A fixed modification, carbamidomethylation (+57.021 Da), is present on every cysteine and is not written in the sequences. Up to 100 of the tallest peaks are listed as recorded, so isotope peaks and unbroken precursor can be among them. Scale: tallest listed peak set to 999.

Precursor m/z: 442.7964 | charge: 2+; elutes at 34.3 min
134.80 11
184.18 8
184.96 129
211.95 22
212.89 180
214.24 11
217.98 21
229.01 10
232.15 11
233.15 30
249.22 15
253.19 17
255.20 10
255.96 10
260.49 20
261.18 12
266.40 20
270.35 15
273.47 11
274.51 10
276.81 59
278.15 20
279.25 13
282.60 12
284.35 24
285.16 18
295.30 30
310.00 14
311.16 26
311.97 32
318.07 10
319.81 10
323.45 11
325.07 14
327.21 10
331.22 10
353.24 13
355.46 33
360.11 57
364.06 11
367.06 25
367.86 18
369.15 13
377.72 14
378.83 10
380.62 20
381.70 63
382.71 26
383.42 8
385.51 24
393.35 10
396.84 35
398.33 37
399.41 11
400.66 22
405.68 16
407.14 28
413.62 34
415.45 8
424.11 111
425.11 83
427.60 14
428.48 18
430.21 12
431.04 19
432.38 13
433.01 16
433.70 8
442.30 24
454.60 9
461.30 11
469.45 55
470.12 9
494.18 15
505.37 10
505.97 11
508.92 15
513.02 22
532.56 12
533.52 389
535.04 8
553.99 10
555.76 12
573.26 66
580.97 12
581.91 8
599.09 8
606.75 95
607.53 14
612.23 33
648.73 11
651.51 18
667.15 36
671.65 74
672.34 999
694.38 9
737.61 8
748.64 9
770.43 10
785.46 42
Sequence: VLVELLAK [good, 90%]
Theoretical neutral mass: 883.5743 Da; Mass error: +4.5 ppm; Matched intensity: 43%; Cleavages seen: 4 of 7; Protein: Probable tRNA sulfurtransferase (thiI, A0A2T5IR58); Neutral mass: 883.578 Da
What each peak is:
217.98	y2
573.26	y5
672.34	y6
785.46	y7
212.89	b2
311.97	b3
667.15	b6
424.11	b4-NH3
184.96	a2

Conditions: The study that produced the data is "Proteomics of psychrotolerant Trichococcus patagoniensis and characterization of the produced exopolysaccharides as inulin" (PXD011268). Material from Trichococcus patagoniensis was analysed. Conditions of this sample: strain: DSM 18806T; material: cells; treatment: growth at 0 °C; extract: French press lysate, in-gel tryptic digest; fraction: gel slice c. Protease used: trypsin. Mass spectrometer LTQ Orbitrap, fragmentation CID. Low-resolution MS/MS; allow 0.5 m/z on fragment masses.